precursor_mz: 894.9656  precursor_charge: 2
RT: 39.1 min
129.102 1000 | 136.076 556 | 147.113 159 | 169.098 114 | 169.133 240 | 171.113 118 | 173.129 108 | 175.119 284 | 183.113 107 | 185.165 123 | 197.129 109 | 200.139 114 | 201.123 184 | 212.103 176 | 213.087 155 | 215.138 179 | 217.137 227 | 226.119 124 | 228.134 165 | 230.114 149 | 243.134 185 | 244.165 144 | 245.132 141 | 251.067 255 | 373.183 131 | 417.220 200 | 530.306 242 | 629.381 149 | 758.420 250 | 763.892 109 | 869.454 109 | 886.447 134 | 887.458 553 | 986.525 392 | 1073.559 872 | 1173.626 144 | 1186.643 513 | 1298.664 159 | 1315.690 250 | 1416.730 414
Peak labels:
ion	m/z
y1	175.119
y3	417.220
y4	530.306
y5	629.381
y6	758.420
y7	887.458
y8	986.525
y9	1073.559
y10	1186.643
y11	1315.690
y12	1416.730
b2	245.132
y7-18	869.454
y11-17	1298.664
y13-18^2	763.892
a2	217.137
p-17^2	886.447
LS-28 internal	173.129
LS-18 internal	183.113
LS internal	201.123
QT-18 internal	212.103
EL-28 internal	215.138
QT internal	230.114
EL internal	243.134
Sequence: LMQTELSVEEVLQNR
Reliability: secure, 99%
Calculated mass: 1787.9087 Da; Mass error: +4.4 ppm; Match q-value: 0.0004; Source protein: Protein MIX23 (PMEA_00017222, A0AAU9VTL9); Location: 114-128; Observed mass: 1787.917 Da

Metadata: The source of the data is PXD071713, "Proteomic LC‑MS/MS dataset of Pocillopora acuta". organism=Pocillopora acuta. Sample details: material: whole larvae (pool of 10); time: planula larva. Proteins were digested with trypsin. Acquisition: HCD on Q Exactive HF.